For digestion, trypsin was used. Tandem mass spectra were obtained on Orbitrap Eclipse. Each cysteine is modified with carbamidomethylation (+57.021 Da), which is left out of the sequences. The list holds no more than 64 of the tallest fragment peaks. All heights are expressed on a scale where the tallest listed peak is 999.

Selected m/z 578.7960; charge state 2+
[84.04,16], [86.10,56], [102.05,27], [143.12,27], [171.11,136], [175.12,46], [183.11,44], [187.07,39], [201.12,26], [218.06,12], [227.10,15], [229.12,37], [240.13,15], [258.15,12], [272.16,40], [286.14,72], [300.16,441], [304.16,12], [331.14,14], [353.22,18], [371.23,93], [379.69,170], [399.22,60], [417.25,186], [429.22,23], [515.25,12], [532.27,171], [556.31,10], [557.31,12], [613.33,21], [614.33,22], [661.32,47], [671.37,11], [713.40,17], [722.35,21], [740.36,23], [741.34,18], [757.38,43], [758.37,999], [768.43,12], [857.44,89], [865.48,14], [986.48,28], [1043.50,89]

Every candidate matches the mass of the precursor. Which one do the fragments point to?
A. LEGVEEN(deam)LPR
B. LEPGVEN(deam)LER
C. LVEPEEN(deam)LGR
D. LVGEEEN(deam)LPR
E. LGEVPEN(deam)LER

Best fit: E
Matched b and y fragment ions: 8 for A, 7 for B, 2 for C, 5 for D and 14 for E.

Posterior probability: 0.98
Peaks accounted for: 84.04 = Imm-E-H2O | 86.10 = Imm-L/I | 102.05 = Imm-E | 143.12 = a2+ | 171.11 = b2+ | 175.12 = y1+ | 187.07 = internal GE | 201.12 = internal EV-CO | 227.10 = internal PE | 229.12 = internal EV | 272.16 = a3+ | 286.14 = internal GEV | 300.16 = b3+ | 304.16 = y2+ | 371.23 = a4+ | 379.69 = y6++ | 399.22 = b4+ | 417.25 = y3+ | 429.22 = y7++ | 515.25 = y4-NH3+ | 532.27 = y4+ | 661.32 = y5+ | 741.34 = y6-NH3+ | 758.37 = y6+ | 857.44 = y7+ | 986.48 = y8+ | 1043.50 = y9+